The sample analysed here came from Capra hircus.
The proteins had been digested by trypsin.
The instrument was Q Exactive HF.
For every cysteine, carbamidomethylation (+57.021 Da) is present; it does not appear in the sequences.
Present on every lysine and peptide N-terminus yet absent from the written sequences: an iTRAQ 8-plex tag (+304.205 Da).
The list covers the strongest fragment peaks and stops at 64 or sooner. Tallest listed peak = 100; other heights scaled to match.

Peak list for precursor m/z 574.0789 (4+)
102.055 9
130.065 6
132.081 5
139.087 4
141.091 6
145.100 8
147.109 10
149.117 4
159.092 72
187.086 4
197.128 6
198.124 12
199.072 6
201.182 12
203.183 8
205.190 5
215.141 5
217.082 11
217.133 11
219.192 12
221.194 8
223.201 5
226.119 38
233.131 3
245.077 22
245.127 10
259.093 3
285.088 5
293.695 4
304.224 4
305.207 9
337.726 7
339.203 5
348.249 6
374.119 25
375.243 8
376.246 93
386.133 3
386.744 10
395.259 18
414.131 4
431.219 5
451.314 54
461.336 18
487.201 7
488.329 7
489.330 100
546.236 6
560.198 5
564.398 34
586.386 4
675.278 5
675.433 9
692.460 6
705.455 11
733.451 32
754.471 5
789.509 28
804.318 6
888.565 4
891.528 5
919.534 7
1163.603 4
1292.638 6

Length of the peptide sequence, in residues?
Its length is 14 residues.

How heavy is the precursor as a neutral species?
Neutral mass = 4 × (m/z − 1.00728) = 2292.286 Da.

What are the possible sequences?
ALPFWN[+0.9840]EEIVPQIK - fairly high

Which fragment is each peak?
451.31 -> y1, 564.40 -> y2, 692.46 -> y3, 789.51 -> y4, 395.26 -> y4^2, 888.57 -> y5, 376.25 -> b1, 489.33 -> b2, 586.39 -> b3, 733.45 -> b4, 919.53 -> b5, 1163.60 -> b7, 1292.64 -> b8, 675.43 -> y3-17, 386.74 -> y4-17^2, 348.25 -> a1, 461.34 -> a2, 705.46 -> a4, 891.53 -> a5, 197.13 -> internal-VP, 198.12 -> internal-PQ-28, 217.08 -> internal-N[+0.9840]E-28, 217.13 -> internal-PF-28, 226.12 -> internal-PQ, 245.08 -> internal-N[+0.9840]E, 245.13 -> internal-PF, 259.09 -> internal-EE, 339.20 -> internal-PQI, 374.12 -> internal-N[+0.9840]EE, 487.20 -> internal-N[+0.9840]EEI, 560.20 -> internal-WN[+0.9840]EE, 675.28 -> internal-PFWN[+0.9840]E, 804.32 -> internal-PFWN[+0.9840]EE, 102.06 -> immonium E, 159.09 -> immonium W

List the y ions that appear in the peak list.
y1, y2, y3, y4 and y5.